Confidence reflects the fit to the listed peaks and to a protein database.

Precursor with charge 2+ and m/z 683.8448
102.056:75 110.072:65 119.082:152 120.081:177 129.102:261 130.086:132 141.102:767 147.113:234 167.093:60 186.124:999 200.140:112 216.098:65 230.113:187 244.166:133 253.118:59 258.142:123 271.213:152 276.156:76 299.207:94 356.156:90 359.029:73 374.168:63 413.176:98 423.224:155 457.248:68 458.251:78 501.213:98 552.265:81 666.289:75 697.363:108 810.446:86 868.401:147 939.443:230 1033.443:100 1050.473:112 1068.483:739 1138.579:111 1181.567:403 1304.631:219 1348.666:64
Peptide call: (cam)-KIEASQTEFEK, probability 80%; alternatively K(cam)IEASQTEFEK, probability 10%
Same sequence; the site is what is uncertain.
Fragment matches (first sequence): y1 at 147.113; y2 at 276.156; y3 at 423.224; y4 at 552.265; y7 at 868.401; y8 at 939.443; y9 at 1068.483; y10 at 1181.567; b1 at 186.124; b2 at 299.207; y1-H2O at 129.102; y1-NH3 at 130.086; y2-H2O at 258.142; y9-H2O at 1050.473; a2 at 271.213; internal SQ at 216.098; internal QT at 230.113; imm(E) at 102.056; imm(F) at 120.081

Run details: Taxon: Mus musculus. Experimental condition: strain: NOD; material: pancreatic islets. Enzymatic digestion was performed using trypsin. MS used: timsTOF. Peaks come from MaxQuant's processed lists, in which most multiply charged fragments are given as 1+.